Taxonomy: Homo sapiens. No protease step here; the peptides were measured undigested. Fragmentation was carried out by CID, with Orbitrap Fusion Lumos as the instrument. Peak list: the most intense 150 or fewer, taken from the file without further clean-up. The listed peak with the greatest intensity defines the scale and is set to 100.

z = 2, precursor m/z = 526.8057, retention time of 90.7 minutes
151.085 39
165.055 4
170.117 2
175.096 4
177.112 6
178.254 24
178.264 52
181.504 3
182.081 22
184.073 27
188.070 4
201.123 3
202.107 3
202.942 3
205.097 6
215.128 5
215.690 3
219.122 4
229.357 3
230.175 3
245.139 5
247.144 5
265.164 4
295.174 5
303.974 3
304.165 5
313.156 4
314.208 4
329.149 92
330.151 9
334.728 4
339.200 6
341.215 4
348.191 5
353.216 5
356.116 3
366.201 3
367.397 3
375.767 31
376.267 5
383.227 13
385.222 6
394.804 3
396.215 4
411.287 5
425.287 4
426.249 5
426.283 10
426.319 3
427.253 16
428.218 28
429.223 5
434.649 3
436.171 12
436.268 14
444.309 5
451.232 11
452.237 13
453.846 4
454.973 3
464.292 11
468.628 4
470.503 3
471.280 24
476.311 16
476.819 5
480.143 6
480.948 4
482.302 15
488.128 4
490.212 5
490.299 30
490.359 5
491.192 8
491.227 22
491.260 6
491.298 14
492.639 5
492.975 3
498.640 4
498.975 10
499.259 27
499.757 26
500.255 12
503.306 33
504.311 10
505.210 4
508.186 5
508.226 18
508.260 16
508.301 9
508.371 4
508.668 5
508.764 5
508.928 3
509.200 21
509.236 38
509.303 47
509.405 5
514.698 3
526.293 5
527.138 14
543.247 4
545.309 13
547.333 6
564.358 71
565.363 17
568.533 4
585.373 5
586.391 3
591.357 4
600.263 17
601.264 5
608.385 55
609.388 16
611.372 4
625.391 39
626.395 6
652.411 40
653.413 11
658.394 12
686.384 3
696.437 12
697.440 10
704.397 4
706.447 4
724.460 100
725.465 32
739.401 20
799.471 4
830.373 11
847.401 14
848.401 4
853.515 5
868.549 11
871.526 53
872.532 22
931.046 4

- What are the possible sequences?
  TVLPTLVFY
Probability: 99%

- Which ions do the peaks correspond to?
  y1	182.081
y2	329.149
y3	428.218
y6	739.401
b2	201.123
b3	314.208
b6	625.391
b7	724.460
b8	871.526
b7-H2O	706.447
b8-H2O	853.515
y2+i	330.151
y3+i	429.223
b6+i	626.395
b7+i	725.465
b8+i	872.532